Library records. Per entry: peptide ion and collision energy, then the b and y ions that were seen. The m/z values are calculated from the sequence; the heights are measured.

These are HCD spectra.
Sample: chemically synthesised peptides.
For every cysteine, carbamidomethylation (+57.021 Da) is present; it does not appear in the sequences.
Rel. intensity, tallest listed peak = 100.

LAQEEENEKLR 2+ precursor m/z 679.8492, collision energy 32
175.119	28	y1
185.128	33	b2
288.203	19	y2
313.187	26	b3
394.717	3	y6²⁺
416.298	23	y3
442.230	10	b4
459.238	4	y7²⁺
523.759	6	y8²⁺
545.341	12	y4
571.272	4	b5
587.789	49	y9²⁺
623.307	83	y10²⁺
659.383	29	y5
788.426	46	y6
917.469	70	y7
1046.511	100	y8
1071.495	1	b9
1174.570	30	y9
1184.579	3	b10
1245.607	12	y10

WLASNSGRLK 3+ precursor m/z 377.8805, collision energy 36
147.113	15	y1
260.197	9	y2
280.679	11	y5²⁺
300.171	5	b2
337.701	9	y6²⁺
381.217	15	y7²⁺
416.298	5	y3
416.735	7	y8²⁺
473.319	47	y4
560.352	100	y5
674.394	47	y6
761.426	60	y7
832.464	25	y8

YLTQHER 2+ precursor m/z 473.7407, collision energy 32
175.119	28	y1
277.155	15	b2
285.143	3	y4²⁺
304.162	9	y2
335.667	25	y5²⁺
392.209	28	y6²⁺
441.220	27	y3
569.279	23	y4
670.327	100	y5
783.411	25	y6

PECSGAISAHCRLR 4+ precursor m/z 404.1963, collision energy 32
175.119	8	y1
227.103	10	b2
247.803	2	y5³⁺
288.203	2	y2
300.492	2	y7³⁺
302.671	2	y4²⁺
371.200	9	y5²⁺
387.133	9	b3
406.719	13	y6²⁺
450.235	100	y7²⁺
474.165	3	b4
506.777	27	y8²⁺
531.187	7	b5
542.296	6	y9²⁺
570.806	4	y10²⁺
602.224	9	b6
604.335	2	y4
614.322	3	y11²⁺
694.338	2	y12²⁺

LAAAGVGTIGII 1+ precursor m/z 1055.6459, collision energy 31
132.102	2	y1
185.128	11	b2
245.186	8	y2
256.166	28	b3
302.207	8	y3
327.203	27	b4
384.224	62	b5
415.292	11	y4
483.293	100	b6
516.339	3	y5
540.314	31	b7
573.361	6	y6
641.362	48	b8
672.429	5	y7
729.451	6	y8
754.446	12	b9
800.488	3	y9
811.467	28	b10
924.551	6	b11

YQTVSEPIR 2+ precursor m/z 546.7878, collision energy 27
175.119	3	y1
292.129	47	b2
385.256	12	y3
393.177	9	b3
465.256	3	y8²⁺
514.298	5	y4
601.330	35	y5
700.399	22	y6
801.446	100	y7
929.505	2	y8

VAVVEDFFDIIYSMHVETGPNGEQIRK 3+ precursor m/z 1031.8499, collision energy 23
147.113	4	y1
171.113	58	b2
270.181	100	b3
369.250	31	b4
498.292	18	b5
613.319	13	b6
614.818	4	y11²⁺
732.881	7	y13²⁺
760.388	11	b7
798.402	4	y14²⁺
841.918	9	y15²⁺
907.456	9	b8
923.449	27	y16²⁺
933.461	4	b16²⁺
941.516	5	y8
979.991	18	y17²⁺
998.538	5	y9
1022.483	7	b9
1036.533	15	y18²⁺
1094.047	33	y19²⁺
1099.585	5	y10
1135.567	7	b10
1167.581	31	y20²⁺
1228.628	5	y11
1241.115	18	y21²⁺
1298.629	35	y22²⁺
1327.696	5	y12
1363.150	40	y23²⁺
1412.684	25	y24²⁺
1462.218	5	y25²⁺
1498.746	5	b13